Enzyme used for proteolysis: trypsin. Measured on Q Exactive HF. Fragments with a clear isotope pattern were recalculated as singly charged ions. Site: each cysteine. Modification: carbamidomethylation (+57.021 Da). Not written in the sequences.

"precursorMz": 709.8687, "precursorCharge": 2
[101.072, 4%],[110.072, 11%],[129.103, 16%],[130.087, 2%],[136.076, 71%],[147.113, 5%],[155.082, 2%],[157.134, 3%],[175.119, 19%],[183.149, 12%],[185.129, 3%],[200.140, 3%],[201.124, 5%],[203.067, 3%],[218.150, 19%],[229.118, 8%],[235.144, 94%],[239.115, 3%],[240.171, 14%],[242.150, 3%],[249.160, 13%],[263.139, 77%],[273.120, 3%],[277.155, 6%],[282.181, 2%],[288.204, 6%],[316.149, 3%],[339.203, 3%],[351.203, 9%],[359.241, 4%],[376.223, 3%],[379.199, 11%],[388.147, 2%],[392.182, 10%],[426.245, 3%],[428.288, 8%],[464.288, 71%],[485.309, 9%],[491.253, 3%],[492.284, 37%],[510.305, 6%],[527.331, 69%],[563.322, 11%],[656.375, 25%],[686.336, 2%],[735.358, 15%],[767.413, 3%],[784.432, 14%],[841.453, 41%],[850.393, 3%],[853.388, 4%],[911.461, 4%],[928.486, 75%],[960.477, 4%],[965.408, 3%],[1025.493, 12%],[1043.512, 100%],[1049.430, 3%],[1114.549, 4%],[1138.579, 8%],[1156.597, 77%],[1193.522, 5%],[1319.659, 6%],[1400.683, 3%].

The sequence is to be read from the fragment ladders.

Given a precursor m/z of 709.8687 and a charge of 2+, the neutral mass equals 1417.723 Da.

y series, C-terminal residue first, counted from water plus a proton (19.018):
y1 175.119: +156.101 = R
y2 288.204: +113.085 = L/I
y3 359.241: +71.037 = A
y5 527.331: +168.090 = a gap that could be A + P
y6 656.375: +129.044 = E
y7 784.432: +128.057 = Q
y8 841.453: +57.021 = G
y9 928.486: +87.033 = S
y10 1043.512: +115.026 = D
y11 1156.597: +113.085 = L/I
y12 1319.659: +163.062 = Y
The whole peptide (MH+) lies 99.07 above the last y ion, matching V

b ladder as read from the N-terminus, with a proton (1.007) as the base:
b2 263.139: +262.132 = a gap that could be V + Y
b3 376.223: +113.084 = L/I
b4 491.253: +115.030 = D

Partial sequence: VYLDSGQE[168.090 Da]ALR. L = Leu or Ile.

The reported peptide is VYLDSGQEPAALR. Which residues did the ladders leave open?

Gap 168.090 -> PA (168.090)
Its calculated mass is 1417.720 Da, and the precursor gives 1417.723.

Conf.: very high
Assignments: Imm-Q (101.072); Imm-Y (136.076); internal-AL-CO (157.134); y1 (175.119); internal-AL (185.129); internal-LD-CO (201.124); internal-DS (203.067); internal-LD (229.118); a2 (235.144); internal-YL-CO (249.160); b2 (263.139); internal-SGQ (273.120); internal-YL (277.155); y2 (288.204); internal-LDS (316.149); y3 (359.241); b3 (376.223); internal-DSGQ (388.147); internal-YLD (392.182); b4 (491.253); y5-NH3 (510.305); y5 (527.331); y6 (656.375); y7-NH3 (767.413); y7 (784.432); y8 (841.453); y9-NH3 (911.461); y9 (928.486); y10-H2O (1025.493); y10 (1043.512); y11-H2O (1138.579); y11 (1156.597); y12 (1319.659)